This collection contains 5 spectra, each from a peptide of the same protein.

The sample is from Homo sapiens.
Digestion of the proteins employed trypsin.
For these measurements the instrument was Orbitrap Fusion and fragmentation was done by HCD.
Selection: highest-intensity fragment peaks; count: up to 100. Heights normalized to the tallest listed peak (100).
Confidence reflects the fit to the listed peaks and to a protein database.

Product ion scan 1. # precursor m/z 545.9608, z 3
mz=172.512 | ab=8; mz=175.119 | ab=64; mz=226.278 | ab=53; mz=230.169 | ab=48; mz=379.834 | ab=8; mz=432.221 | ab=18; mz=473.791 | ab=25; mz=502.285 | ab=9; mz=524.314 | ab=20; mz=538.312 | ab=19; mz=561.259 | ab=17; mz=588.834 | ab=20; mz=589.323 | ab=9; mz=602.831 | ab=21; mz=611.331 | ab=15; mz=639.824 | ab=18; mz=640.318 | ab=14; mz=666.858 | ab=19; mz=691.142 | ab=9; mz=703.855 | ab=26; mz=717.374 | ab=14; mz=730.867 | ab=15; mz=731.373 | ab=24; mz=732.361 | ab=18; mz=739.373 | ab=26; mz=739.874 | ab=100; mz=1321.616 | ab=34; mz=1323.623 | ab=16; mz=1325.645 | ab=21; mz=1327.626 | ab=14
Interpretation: (+229.16)-QGSSK(+229.16)EEQER
Confidence in the match: 99%
Not ruled out: none
Explained peaks:
y1 175.119
whole tag 230.169
y3 432.221
b5 2+ 473.791
b3 502.285
b6 2+ 538.312
y4 561.259
b4 589.323
b7 2+ 602.831
y9 2+ 639.824
b8 2+ 666.858
b9 2+ 731.373

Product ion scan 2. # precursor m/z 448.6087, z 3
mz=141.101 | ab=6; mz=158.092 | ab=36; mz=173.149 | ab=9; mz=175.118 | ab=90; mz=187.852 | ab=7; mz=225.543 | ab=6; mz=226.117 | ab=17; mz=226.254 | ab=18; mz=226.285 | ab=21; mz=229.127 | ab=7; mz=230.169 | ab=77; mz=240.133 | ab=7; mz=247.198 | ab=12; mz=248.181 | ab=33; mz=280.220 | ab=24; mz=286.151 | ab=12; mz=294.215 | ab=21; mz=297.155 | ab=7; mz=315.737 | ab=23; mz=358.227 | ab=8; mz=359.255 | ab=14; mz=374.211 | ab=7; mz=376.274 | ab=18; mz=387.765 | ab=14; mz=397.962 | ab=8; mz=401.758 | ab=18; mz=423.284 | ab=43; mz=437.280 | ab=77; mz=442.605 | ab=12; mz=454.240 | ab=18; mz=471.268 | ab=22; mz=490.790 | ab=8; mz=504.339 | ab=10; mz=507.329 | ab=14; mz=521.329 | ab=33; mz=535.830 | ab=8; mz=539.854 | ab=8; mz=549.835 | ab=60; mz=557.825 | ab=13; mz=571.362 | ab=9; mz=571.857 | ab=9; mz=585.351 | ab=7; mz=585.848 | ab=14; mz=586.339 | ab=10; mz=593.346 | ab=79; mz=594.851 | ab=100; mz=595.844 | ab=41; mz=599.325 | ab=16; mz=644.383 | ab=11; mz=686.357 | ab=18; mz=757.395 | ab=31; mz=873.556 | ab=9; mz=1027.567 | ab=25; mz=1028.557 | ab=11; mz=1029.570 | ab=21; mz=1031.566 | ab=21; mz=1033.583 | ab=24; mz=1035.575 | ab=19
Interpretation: (+229.16)-K(+229.16)ASGAPAGAR
Confidence in the match: 99%
Not ruled out: none
Explained peaks:
y1-NH3 158.092
y1 175.118
int GAP 226.117
y2-NH3 229.127
whole tag 230.169
int APA 240.133
y3-NH3 286.151
b1 2+ 294.215
int GAPA 297.155
y4 374.211
b4 2+ 401.758
b5 2+ 437.280
p-H2O 3+ 442.605
y5-NH3 454.240
y5 471.268
b7 2+ 521.329
b8 2+ 549.835
b9 2+ 585.351
y7 599.325
y8 686.357
y9 757.395
b5 873.556

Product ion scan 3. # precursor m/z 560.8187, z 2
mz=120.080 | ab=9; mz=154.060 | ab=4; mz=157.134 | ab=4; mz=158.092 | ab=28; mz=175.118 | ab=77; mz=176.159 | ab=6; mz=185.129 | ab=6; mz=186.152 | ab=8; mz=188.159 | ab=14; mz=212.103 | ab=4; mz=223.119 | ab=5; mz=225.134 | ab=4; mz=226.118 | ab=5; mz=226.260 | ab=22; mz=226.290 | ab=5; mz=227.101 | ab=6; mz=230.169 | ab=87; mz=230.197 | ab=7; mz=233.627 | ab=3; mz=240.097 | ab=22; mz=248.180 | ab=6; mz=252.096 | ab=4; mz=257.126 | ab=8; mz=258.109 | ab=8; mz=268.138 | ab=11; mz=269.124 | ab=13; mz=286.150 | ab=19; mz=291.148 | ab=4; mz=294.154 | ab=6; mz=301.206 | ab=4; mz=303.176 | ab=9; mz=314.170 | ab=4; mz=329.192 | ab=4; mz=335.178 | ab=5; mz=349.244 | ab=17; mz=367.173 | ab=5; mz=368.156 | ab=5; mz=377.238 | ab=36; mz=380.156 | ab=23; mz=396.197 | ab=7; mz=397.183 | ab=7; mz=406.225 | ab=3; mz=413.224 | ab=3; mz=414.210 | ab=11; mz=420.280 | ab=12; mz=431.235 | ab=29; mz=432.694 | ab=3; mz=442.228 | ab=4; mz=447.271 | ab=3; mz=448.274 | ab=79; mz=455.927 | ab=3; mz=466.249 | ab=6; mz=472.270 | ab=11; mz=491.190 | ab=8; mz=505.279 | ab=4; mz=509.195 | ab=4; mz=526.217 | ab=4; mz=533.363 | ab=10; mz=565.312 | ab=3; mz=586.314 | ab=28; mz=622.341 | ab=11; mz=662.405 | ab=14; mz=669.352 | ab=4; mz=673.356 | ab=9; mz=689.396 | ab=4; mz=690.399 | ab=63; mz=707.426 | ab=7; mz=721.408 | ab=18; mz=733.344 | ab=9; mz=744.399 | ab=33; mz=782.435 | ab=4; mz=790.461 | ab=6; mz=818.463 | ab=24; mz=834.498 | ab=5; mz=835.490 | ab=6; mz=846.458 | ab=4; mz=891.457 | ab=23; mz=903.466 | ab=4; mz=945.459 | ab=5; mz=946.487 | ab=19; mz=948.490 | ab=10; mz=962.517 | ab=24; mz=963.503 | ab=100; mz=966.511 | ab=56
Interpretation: (+229.16)-FALEQQR
Confidence in the match: 95%
Not ruled out: none
Explained peaks:
imm. F 120.080
y1-NH3 158.092
y1 175.118
whole tag 230.169
y2-NH3 286.150
y2 303.176
int ALE 314.170
a1 349.244
b1 377.238
y3-H2O 413.224
y3-NH3 414.210
a2 420.280
y3 431.235
int ALEQ 442.228
b2 448.274
a3 533.363
a4 662.405
y5 673.356
b4 690.399
y6 744.399
a5 790.461
b5 818.463

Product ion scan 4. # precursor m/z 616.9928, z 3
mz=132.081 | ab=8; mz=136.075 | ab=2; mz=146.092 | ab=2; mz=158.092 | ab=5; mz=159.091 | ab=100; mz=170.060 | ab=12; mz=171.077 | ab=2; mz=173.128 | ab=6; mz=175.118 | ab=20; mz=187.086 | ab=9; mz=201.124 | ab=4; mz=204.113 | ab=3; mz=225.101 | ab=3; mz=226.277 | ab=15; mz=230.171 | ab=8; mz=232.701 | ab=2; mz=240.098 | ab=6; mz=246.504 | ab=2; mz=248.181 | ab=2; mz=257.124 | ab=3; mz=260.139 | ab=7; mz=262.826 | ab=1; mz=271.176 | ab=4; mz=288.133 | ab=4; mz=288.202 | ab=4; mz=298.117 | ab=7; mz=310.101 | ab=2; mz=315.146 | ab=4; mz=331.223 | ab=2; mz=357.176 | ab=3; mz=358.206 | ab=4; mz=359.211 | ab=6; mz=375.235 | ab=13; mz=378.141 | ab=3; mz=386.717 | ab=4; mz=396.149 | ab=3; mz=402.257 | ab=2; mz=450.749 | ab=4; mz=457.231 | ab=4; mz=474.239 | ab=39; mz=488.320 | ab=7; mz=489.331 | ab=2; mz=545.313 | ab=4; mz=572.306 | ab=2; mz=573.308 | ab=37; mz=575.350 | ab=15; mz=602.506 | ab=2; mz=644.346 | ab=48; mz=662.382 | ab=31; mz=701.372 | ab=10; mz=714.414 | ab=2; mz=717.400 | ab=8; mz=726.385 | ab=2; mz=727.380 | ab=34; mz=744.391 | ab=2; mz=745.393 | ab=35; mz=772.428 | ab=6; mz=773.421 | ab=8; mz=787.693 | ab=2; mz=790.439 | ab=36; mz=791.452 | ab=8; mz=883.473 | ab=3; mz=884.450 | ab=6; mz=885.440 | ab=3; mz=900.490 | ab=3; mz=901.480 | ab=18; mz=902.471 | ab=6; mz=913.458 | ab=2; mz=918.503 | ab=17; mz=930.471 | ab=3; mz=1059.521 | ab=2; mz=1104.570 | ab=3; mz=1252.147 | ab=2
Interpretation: (+229.16)-EDVATWQQSSLSLR
Confidence in the match: 99%
Not ruled out: none
Explained peaks:
y1-NH3 158.092
imm. W 159.091
int SL-CO 173.128
y1 175.118
int SL 201.124
whole tag 230.171
int QQ 257.124
int TW-CO 260.139
y2-NH3 271.176
int TW 288.133
y2 288.202
int WQ 315.146
a1 331.223
y3-NH3 358.206
b1 359.211
y3 375.235
y7-H2O 2+ 386.717
y8-H2O 2+ 450.749
b2 474.239
y4 488.320
a3 545.313
b3 573.308
y5 575.350
b4 644.346
y6 662.382
a5 717.400
b5-H2O 727.380
b5 745.393
y7-H2O 772.428
y7-NH3 773.421
y7 790.439
y8-H2O 900.490
y8-NH3 901.480
b6-H2O 913.458
y8 918.503
b7 1059.521
y9 1104.570

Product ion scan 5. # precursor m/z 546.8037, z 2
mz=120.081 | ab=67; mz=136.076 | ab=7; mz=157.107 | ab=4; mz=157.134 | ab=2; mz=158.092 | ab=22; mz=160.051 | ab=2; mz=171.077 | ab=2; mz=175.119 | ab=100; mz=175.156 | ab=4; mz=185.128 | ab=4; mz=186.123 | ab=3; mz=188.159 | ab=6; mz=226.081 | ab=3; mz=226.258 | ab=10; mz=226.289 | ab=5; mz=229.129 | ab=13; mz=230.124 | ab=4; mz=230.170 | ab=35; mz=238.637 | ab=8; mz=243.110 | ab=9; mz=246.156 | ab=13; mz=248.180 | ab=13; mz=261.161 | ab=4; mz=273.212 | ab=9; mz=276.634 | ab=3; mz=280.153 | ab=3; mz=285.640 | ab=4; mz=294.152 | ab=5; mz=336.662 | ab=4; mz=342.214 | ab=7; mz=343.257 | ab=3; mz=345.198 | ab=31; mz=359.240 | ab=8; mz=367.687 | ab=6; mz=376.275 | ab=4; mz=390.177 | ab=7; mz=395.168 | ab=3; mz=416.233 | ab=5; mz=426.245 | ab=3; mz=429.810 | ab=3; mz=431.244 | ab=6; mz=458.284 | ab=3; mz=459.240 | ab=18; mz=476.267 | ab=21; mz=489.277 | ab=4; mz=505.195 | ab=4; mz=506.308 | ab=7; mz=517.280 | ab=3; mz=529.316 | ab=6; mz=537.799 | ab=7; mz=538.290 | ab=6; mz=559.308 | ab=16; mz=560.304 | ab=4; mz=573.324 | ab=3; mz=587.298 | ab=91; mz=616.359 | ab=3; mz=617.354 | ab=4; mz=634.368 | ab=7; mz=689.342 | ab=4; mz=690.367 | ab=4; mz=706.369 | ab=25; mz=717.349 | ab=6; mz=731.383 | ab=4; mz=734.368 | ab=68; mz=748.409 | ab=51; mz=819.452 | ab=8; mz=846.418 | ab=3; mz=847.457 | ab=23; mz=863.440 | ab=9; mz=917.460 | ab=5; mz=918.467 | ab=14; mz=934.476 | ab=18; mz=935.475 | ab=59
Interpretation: (+229.16)-DNQFLAR
Confidence in the match: 99%
Not ruled out: none
Explained peaks:
imm. F 120.081
y1-H2O 157.107
int LA-CO 157.134
y1-NH3 158.092
y1 175.119
int LA 185.128
y2-NH3 229.129
whole tag 230.170
int NQ 243.110
y2 246.156
int FL 261.161
y3-NH3 342.214
b1 345.198
y3 359.240
int NQF 390.177
a2 431.244
b2 459.240
y4-NH3 489.277
y4 506.308
p-H2O 2+ 537.799
p-NH3 2+ 538.290
a3 559.308
b3 587.298
y5 634.368
a4 706.369
y6-NH3 731.383
b4 734.368
y6 748.409
a5 819.452
b5 847.457

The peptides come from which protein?
Nucleolar protein 14 (NOP14, P78316).

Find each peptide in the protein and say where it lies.
KASGAPAGAR (12-21), FALEQQR (105-111), EDVATWQQSSLSLR (654-667), QGSSKEEQER (780-789), DNQFLAR (810-816).

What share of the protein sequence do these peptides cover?
Together they cover 48 out of 857 residues (6%).